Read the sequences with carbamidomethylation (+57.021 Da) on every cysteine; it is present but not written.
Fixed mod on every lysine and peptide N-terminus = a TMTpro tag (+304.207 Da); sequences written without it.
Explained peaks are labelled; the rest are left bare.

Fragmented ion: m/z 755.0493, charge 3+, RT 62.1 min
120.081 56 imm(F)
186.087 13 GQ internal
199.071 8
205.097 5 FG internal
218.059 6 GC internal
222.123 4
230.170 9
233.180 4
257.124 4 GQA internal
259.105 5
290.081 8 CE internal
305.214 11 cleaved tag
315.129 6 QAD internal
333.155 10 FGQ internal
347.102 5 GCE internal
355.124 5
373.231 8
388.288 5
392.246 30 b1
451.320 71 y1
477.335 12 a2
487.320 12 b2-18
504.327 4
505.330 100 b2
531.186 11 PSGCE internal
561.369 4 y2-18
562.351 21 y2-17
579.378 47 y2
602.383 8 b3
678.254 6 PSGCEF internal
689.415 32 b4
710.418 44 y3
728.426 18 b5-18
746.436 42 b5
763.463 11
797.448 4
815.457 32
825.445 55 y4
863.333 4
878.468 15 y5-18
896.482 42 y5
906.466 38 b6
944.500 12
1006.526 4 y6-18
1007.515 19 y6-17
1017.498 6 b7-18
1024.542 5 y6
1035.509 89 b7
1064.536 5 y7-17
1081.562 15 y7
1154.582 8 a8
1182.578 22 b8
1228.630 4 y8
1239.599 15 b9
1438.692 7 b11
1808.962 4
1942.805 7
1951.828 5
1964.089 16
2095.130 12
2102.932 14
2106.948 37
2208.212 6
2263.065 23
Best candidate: SLPSGCEFGQADMQK
P(correct): 99%
Modifications: only the fixed ones | Molecular formula: C84[13C]14H157N21[15N]4O31S2 | Explained intensity: 80% | Protein match: E3 ubiquitin-protein ligase HUWE1 (Huwe1, P51593) | Location: 1035-1049 | Protein's organism: Rattus norvegicus | Neutral mass: 2262.126 Da | Stretches of unproven order: none

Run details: Taxon: Rattus norvegicus. Recorded for this sample: material: hippocampus; time: young adult (8 weeks old at start); tmt mix: ethanol gavage and water gavage rats; fraction: 24. The digest was prepared with trypsin. The instrument was Q Exactive HF.